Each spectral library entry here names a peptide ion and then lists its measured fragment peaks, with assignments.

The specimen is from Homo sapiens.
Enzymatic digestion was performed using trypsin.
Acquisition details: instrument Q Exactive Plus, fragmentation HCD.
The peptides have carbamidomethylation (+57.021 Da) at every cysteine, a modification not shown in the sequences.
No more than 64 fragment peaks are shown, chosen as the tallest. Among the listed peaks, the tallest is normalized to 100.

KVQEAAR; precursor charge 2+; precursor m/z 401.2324
m/z:60.045 rel:1, m/z:67.495 rel:4, m/z:67.499 rel:6, m/z:70.066 rel:11, m/z:72.081 rel:18 assignment:V immonium, m/z:74.060 rel:7
m/z:84.045 rel:3 assignment:E-H2O immonium, m/z:84.081 rel:70 assignment:K-NH3 immonium, m/z:86.097 rel:22, m/z:87.056 rel:2, m/z:101.071 rel:6 assignment:Q immonium, m/z:101.107 rel:9 assignment:a1
m/z:102.091 rel:2, m/z:110.071 rel:5, m/z:115.086 rel:48, m/z:119.081 rel:2, m/z:129.065 rel:5, m/z:129.102 rel:100
m/z:130.086 rel:8, m/z:143.081 rel:30, m/z:147.113 rel:15, m/z:175.119 rel:36 assignment:y1, m/z:183.148 rel:8, m/z:200.102 rel:9
m/z:211.143 rel:2 assignment:b2-NH3, m/z:228.169 rel:2 assignment:b2, m/z:230.147 rel:2, m/z:317.190 rel:3 assignment:y3, m/z:330.704 rel:11, m/z:345.691 rel:3
m/z:347.230 rel:2, m/z:366.224 rel:12, m/z:383.202 rel:2, m/z:384.184 rel:2, m/z:385.219 rel:2, m/z:392.718 rel:3 assignment:prec-NH3^2
m/z:403.240 rel:2, m/z:413.247 rel:3, m/z:446.234 rel:3 assignment:y4, m/z:532.338 rel:6, m/z:557.266 rel:2 assignment:y5-NH3, m/z:562.280 rel:10
m/z:574.293 rel:23 assignment:y5, m/z:603.379 rel:3, m/z:660.402 rel:16, m/z:673.355 rel:8 assignment:y6, m/z:690.369 rel:2
Conf.: 99%

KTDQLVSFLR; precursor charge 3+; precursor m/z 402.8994
m/z:84.045 rel:5 assignment:Q-NH3 immonium, m/z:84.081 rel:24 assignment:K-NH3 immonium, m/z:86.097 rel:100 assignment:L/I immonium, m/z:98.060 rel:11, m/z:101.071 rel:2 assignment:Q immonium, m/z:101.107 rel:2 assignment:a1
m/z:110.071 rel:11, m/z:116.071 rel:49, m/z:116.079 rel:2, m/z:120.080 rel:14 assignment:F immonium, m/z:129.102 rel:19, m/z:130.086 rel:9
m/z:134.993 rel:5, m/z:136.075 rel:7, m/z:143.081 rel:22, m/z:143.117 rel:9, m/z:147.112 rel:14, m/z:157.133 rel:4
m/z:158.092 rel:2 assignment:y1-NH3, m/z:159.092 rel:2, m/z:161.092 rel:26, m/z:166.965 rel:13, m/z:171.076 rel:5, m/z:175.119 rel:15 assignment:y1
m/z:185.165 rel:26, m/z:187.144 rel:17, m/z:189.087 rel:16, m/z:195.086 rel:3, m/z:197.128 rel:6, m/z:207.111 rel:6
m/z:210.007 rel:2, m/z:213.159 rel:6, m/z:215.140 rel:2, m/z:230.148 rel:2 assignment:b2, m/z:235.107 rel:6, m/z:248.160 rel:7
m/z:267.079 rel:22, m/z:271.176 rel:2 assignment:y2-NH3, m/z:288.204 rel:8 assignment:y2, m/z:310.112 rel:2, m/z:345.175 rel:2 assignment:b3, m/z:357.171 rel:2
m/z:374.687 rel:3, m/z:419.240 rel:2, m/z:435.269 rel:6 assignment:y3, m/z:452.728 rel:3, m/z:456.210 rel:8 assignment:b4-NH3, m/z:473.234 rel:8 assignment:b4
m/z:496.274 rel:3, m/z:509.270 rel:2, m/z:522.302 rel:50 assignment:y4, m/z:558.318 rel:2, m/z:568.306 rel:2 assignment:b5-H2O, m/z:569.289 rel:2 assignment:b5-NH3
m/z:586.320 rel:13 assignment:b5, m/z:587.315 rel:5, m/z:611.300 rel:8, m/z:621.371 rel:9 assignment:y5, m/z:732.062 rel:2, m/z:805.381 rel:14
m/z:852.437 rel:2, m/z:905.442 rel:2
Conf.: 99%

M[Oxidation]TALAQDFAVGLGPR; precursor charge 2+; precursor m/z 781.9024
m/z:110.071 rel:6, m/z:112.050 rel:5, m/z:112.075 rel:2, m/z:120.081 rel:14 assignment:F immonium, m/z:129.066 rel:3, m/z:129.101 rel:7 assignment:int(VG-CO)
m/z:130.085 rel:5, m/z:136.075 rel:13, m/z:147.112 rel:7, m/z:157.097 rel:8 assignment:int(VG), m/z:157.133 rel:3 assignment:int(AL-CO), m/z:159.091 rel:7
m/z:171.112 rel:3 assignment:int(AV), m/z:175.118 rel:9 assignment:y1, m/z:185.091 rel:10 assignment:b2-CH4SO, m/z:185.129 rel:3 assignment:int(AL), m/z:185.164 rel:3, m/z:197.128 rel:3
m/z:200.102 rel:3 assignment:int(AQ), m/z:201.122 rel:6, m/z:212.102 rel:3, m/z:216.096 rel:2 assignment:int(QD-CO), m/z:221.095 rel:12 assignment:a2, m/z:228.133 rel:5 assignment:int(AVG)
m/z:231.079 rel:8 assignment:b2-H2O, m/z:233.163 rel:6, m/z:238.118 rel:5, m/z:242.149 rel:2, m/z:244.092 rel:6 assignment:int(QD), m/z:249.089 rel:100 assignment:b2
m/z:256.128 rel:5 assignment:b3-CH4SO, m/z:257.127 rel:3, m/z:268.165 rel:2 assignment:int(LGP), m/z:272.171 rel:7 assignment:y2, m/z:276.101 rel:10, m/z:286.175 rel:2 assignment:int(TAL)
m/z:292.131 rel:11 assignment:a3, m/z:302.115 rel:15 assignment:b3-H2O, m/z:312.164 rel:2 assignment:y3-NH3, m/z:320.126 rel:48 assignment:b3, m/z:329.191 rel:20 assignment:y3, m/z:369.212 rel:3 assignment:b4-CH4SO
m/z:405.217 rel:3 assignment:a4, m/z:415.200 rel:6 assignment:b4-H2O, m/z:422.237 rel:3, m/z:433.211 rel:21 assignment:b4, m/z:440.249 rel:3 assignment:b5-CH4SO, m/z:486.237 rel:6 assignment:b5-H2O
m/z:499.299 rel:24 assignment:y5, m/z:504.246 rel:6 assignment:b5, m/z:598.364 rel:10 assignment:y6, m/z:669.406 rel:13 assignment:y7, m/z:731.636 rel:3, m/z:773.394 rel:6 assignment:prec-NH3^2
m/z:816.471 rel:29 assignment:y8, m/z:931.498 rel:38 assignment:y9, m/z:994.925 rel:4, m/z:1042.530 rel:10 assignment:y10-NH3, m/z:1047.546 rel:2, m/z:1059.555 rel:57 assignment:y10
m/z:1061.583 rel:5, m/z:1130.593 rel:82 assignment:y11, m/z:1243.676 rel:32 assignment:y12, m/z:1314.708 rel:20 assignment:y13
Conf.: 99%

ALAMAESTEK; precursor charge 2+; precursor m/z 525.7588
m/z:74.061 rel:2 assignment:T immonium, m/z:84.045 rel:13 assignment:E-H2O immonium, m/z:84.081 rel:17 assignment:K-NH3 immonium, m/z:86.097 rel:89 assignment:L/I immonium, m/z:87.056 rel:3, m/z:88.040 rel:3
m/z:101.071 rel:7, m/z:102.055 rel:8 assignment:E immonium, m/z:104.053 rel:9 assignment:M immonium, m/z:105.066 rel:2, m/z:110.071 rel:12, m/z:120.080 rel:2
m/z:127.086 rel:11, m/z:129.102 rel:25 assignment:y1-H2O, m/z:130.086 rel:7 assignment:y1-NH3, m/z:131.081 rel:2, m/z:136.076 rel:4, m/z:141.102 rel:2
m/z:147.112 rel:12 assignment:y1, m/z:155.081 rel:2, m/z:157.133 rel:100 assignment:a2, m/z:159.077 rel:3, m/z:175.090 rel:9 assignment:int(AM-CO), m/z:175.119 rel:10
m/z:185.128 rel:65 assignment:b2, m/z:187.071 rel:2, m/z:203.085 rel:6 assignment:int(AM), m/z:215.138 rel:4, m/z:216.098 rel:7, m/z:256.166 rel:20 assignment:b3
m/z:276.155 rel:4 assignment:y2, m/z:285.379 rel:2, m/z:464.234 rel:7 assignment:y4, m/z:536.239 rel:2, m/z:593.272 rel:7 assignment:y5, m/z:607.283 rel:7
m/z:664.316 rel:17 assignment:y6, m/z:671.277 rel:4, m/z:695.336 rel:3, m/z:732.153 rel:2, m/z:795.355 rel:19 assignment:y7, m/z:866.389 rel:37 assignment:y8
m/z:868.376 rel:4
Conf.: 99%